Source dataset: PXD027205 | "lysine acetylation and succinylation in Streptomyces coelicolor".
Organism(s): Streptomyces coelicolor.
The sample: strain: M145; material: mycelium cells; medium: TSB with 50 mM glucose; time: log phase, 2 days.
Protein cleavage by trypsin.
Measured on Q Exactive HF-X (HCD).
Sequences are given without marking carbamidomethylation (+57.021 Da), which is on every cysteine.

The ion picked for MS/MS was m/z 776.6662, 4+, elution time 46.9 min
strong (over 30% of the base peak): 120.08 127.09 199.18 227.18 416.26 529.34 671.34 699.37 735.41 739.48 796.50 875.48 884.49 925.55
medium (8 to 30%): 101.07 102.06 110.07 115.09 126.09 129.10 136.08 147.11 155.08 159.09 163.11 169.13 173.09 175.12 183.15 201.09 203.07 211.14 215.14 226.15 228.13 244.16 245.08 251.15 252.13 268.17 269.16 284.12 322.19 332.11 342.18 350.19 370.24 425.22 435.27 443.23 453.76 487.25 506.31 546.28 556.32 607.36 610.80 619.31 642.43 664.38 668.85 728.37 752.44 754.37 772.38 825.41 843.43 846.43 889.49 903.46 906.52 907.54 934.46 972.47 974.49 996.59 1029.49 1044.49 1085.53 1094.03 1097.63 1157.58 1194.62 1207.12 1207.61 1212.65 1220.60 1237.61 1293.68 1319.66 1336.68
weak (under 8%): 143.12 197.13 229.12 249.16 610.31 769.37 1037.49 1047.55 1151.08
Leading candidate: IHALATGAK(+43.01)SDEVPPFTLDTAEGPLLGALR
Probability: 0.90
Molecular formula: C138H223N37O44; Mass error: +0.2 ppm; Share of listed intensity explained: 69%; Bond coverage: 20 of 29; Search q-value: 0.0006; From protein: DUF2252 domain-containing protein (SCO2065, Q9S2S5); Location: 158-187; Order not fixed by the main ion series: I1-H2, S10-E12, P14-L18, G27-L29
Peak identities:
796.50 → y8
884.49 → y17²⁺
127.09 → internal GP-CO
416.26 → y4
739.48 → y7
925.55 → y9
199.18 → internal LL-CO
671.34 → internal PPFTLD
120.08 → imm. F
735.41 → b8
227.18 → internal LL
529.34 → y5
875.48 → y17-H2O²⁺
175.12 → y1
102.06 → imm. E
996.59 → y10
110.07 → imm. H
443.23 → internal PPFT
1336.68 → b13
370.24 → y7²⁺
506.31 → b5
251.15 → b2
332.11 → internal SDE
342.18 → internal PPF
1212.65 → y12
1097.63 → y11
322.19 → b3
906.52 → b9
1237.61 → b12
607.36 → b6
183.15 → internal PL-CO
889.49 → b9-NH3
556.32 → internal PPFTL
203.07 → internal SD
1220.60 → b12-NH3
664.38 → b7
619.31 → b12²⁺
173.09 → internal AT
268.17 → internal GPL
642.43 → y6
211.14 → internal PL
907.54 → y9-H2O
284.12 → internal EGP
169.13 → internal VP-CO
245.08 → internal DE
1319.66 → b13-NH3
435.27 → b4
155.08 → internal GP
453.76 → b9²⁺
201.09 → internal AE
215.14 → internal TL
668.85 → b13²⁺
610.80 → b12-NH3²⁺
546.28 → b11-NH3²⁺
229.12 → internal EV
197.13 → internal VP
1047.55 → y20-NH3²⁺
610.31 → b12-H2O²⁺